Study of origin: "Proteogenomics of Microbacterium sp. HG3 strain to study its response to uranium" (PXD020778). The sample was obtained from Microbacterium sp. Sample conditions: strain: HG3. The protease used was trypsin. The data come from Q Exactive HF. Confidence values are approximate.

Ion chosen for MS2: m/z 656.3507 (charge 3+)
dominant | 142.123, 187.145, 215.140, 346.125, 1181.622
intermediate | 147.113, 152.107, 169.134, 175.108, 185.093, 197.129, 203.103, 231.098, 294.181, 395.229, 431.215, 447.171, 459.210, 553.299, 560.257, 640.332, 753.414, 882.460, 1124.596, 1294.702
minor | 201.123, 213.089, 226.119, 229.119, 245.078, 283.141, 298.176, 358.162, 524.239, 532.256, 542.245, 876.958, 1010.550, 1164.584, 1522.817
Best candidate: ITTEDIIGNKEISGTTFK (prob. 99%)
Monoisotopic mass: 1966.0259 Da
Precursor error: +2.2 ppm
Explained intensity: 84%
Bonds covered: 14 of 17
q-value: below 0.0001
Order taken from the database: I1-T2, T3-E4, G14-T15
Assigned peaks:
- a(2), 187.145
- y(11), 1181.622
- b(2), 215.140
- internal TED, 346.125
- y(6), 640.332
- y(12), 1294.702
- y(8), 882.460
- b(2)-H2O, 197.129
- y(1), 147.113
- internal TT, 203.103
- internal TEDI, 459.210
- y(2), 294.181
- y(7), 753.414
- internal TTED, 447.171
- internal TE, 231.098
- internal TT-H2O, 185.093
- b(5), 560.257
- internal TT-CO, 175.108
- y(5), 553.299
- y(3), 395.229
- y(10), 1124.596
- y(9), 1010.550
- internal IS, 201.123
- y(16)²⁺, 876.958
- internal DI, 229.119
- internal ED, 245.078
- internal EDI, 358.162
- b(3)-H2O, 298.176
- y(11)-NH3, 1164.584
- internal TE-H2O, 213.089
- b(5)-H2O, 542.245
- y(14), 1522.817